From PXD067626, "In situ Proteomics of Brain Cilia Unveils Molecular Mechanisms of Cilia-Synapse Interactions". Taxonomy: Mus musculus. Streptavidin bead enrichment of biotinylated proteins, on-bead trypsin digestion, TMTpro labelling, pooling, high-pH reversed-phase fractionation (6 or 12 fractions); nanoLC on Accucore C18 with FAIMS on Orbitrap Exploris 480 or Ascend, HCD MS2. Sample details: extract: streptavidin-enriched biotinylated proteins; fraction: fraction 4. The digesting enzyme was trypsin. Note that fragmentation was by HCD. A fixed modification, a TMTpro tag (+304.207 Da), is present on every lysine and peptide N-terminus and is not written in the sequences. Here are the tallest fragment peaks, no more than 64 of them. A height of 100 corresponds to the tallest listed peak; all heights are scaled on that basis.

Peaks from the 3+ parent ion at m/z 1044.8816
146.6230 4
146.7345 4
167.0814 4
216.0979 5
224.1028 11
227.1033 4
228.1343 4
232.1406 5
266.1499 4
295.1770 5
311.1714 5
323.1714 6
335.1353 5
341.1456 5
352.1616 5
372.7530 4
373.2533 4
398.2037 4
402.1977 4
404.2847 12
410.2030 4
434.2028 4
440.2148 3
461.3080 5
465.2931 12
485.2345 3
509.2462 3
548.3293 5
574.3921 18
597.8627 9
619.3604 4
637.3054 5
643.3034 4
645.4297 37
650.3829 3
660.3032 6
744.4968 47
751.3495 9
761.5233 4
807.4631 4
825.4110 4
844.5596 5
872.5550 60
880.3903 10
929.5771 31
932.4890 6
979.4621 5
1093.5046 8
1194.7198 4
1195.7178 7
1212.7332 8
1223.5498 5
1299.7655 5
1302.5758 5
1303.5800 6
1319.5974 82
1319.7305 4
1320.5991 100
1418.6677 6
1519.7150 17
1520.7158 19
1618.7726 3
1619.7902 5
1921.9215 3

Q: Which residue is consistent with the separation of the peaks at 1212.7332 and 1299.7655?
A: Difference 87.0323, in line with serine (S) (residue mass 87.0320).

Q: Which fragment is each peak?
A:
232.14 y2 +GR
509.25 y4 +NY
637.31 y5 +Q
751.35 y6 +N
880.39 y7 +E
979.46 y8 +V
1093.50 y9 +N
1319.60 y11 +PE
660.30 y11^2
1418.67 y12 +V
1519.72 y13 +T
1618.77 y14 +V
404.28 b1 +V
461.31 b2 +G
574.39 b3 +L
645.43 b4 +A
744.50 b5 +V
872.56 b6 +Q
929.58 b7 +G
1212.73 b10 +PSV
1299.77 b11 +S
1302.58 y11-NH3
1194.72 b10-H2O
1195.72 b10-NH3
844.56 a6
216.10 int(SQ)
227.10 int(PE)
228.13 int(VQ)
335.14 int(NYG)
341.15 int(PEN)
402.20 int(VSSQ)
440.21 int(VPEN)
1303.58 y11-NH3 isotope
1320.60 y11 isotope
1520.72 y13 isotope

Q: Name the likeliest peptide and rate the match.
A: VGLAVQGPSVSSQVTVPENVENQNYGR
Assignment confidence: confident

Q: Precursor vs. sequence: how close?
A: The calculated m/z equals 1044.8797; accordingly, the error equals +1.8 ppm.

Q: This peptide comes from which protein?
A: Low-density lipoprotein receptor-related protein 2 (Lrp2, A2ARV4), residues 4536 to 4562.

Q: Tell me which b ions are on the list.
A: b1, b2, b3, b4, b5, b6, b7, b10 and b11.

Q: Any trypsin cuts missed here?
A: Zero missed sites.